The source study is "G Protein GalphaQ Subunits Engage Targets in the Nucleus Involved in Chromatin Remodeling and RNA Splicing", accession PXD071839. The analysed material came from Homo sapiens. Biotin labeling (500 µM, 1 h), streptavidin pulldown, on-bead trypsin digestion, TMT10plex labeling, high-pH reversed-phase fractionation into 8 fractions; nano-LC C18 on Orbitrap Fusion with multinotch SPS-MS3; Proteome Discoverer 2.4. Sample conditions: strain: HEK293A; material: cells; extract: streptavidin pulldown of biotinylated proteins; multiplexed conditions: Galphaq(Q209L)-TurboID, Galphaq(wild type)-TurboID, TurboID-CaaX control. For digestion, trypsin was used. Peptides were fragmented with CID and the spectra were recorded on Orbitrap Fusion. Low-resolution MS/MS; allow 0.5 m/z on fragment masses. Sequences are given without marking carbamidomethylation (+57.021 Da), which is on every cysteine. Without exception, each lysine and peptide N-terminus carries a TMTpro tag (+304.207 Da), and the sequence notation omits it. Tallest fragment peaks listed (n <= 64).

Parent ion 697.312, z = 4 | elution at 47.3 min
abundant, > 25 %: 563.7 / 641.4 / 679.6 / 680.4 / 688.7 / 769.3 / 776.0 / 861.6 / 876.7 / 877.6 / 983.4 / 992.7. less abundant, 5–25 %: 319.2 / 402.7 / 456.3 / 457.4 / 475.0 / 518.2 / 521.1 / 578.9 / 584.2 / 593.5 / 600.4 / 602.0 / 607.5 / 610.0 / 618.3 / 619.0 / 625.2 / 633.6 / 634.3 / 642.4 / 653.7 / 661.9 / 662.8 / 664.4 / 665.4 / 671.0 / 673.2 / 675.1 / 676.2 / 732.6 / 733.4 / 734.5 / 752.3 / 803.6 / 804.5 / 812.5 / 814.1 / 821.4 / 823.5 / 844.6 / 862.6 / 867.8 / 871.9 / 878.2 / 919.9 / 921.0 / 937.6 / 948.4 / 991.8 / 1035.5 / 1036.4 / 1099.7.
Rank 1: SGQSSYGQHSSGS(-h2o)SQSSGYGQHGSR [0.50] or SGQSSYGQHSSGSS(-h2o)QSSGYGQHGSR [0.30] or SGQSSYGQHSS(-h2o)GSSQSSGYGQHGSR [0.05]
These differ only in where the modification sits.
Protein: Filaggrin-2 (FLG2, Q5D862) | Species: Homo sapiens | Precursor neutral mass: 2785.219 Da
Labelled peaks for the leading candidate: y14++ (688.7) | y20+++ (679.6) | y6 (641.4) | y8 (861.6) | y16++ (776.0) | b15++ (876.7) | b8 (1099.7) | y17++ (844.6) | b4 (664.4) | y10 (1035.5) | y4 (456.3) | y8 M+1 (862.6) | y9 (948.4) | y5 (584.2) | b12++ or b5-NH3 (734.5) | b14++ (812.5) | b5-H2O (733.4) | b16++ (919.9) | y15++ (732.6) | y3 (319.2) | y10 M+1 (1036.4) | b4 M+1 (665.4)